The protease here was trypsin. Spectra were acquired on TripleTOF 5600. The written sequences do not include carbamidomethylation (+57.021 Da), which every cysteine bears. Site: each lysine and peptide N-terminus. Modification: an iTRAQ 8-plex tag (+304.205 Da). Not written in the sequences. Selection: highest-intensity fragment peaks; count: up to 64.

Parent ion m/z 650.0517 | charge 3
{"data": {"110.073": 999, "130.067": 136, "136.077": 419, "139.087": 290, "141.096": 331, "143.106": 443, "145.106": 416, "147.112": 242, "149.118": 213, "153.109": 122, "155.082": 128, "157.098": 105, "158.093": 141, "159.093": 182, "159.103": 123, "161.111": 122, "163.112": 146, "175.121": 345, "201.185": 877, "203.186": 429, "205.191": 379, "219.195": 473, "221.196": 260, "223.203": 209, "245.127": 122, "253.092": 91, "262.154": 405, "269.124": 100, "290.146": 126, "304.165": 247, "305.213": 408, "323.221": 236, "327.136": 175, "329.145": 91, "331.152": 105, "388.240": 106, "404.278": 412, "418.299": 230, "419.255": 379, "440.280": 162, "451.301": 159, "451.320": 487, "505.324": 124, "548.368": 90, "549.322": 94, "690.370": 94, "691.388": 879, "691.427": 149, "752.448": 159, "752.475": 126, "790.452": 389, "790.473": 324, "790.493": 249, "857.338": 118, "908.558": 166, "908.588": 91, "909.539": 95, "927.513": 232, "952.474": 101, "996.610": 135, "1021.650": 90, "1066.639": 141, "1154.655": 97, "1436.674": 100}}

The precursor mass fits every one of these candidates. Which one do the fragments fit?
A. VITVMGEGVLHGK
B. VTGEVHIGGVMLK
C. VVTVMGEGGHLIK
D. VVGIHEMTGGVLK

B, namely VTGEVHIGGVMLK.

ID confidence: 99%
Annotated peaks: y1 +K at 451.32; y6 at 908.56; y7 +I at 1021.65; b1 +V at 404.28; b2 +T at 505.32; b4 +GE at 691.39; b5 +V at 790.45; b6 +H at 927.51; b8++ +IG at 549.32; b9 +G at 1154.66; Imm-H at 110.07; whole tag at 305.21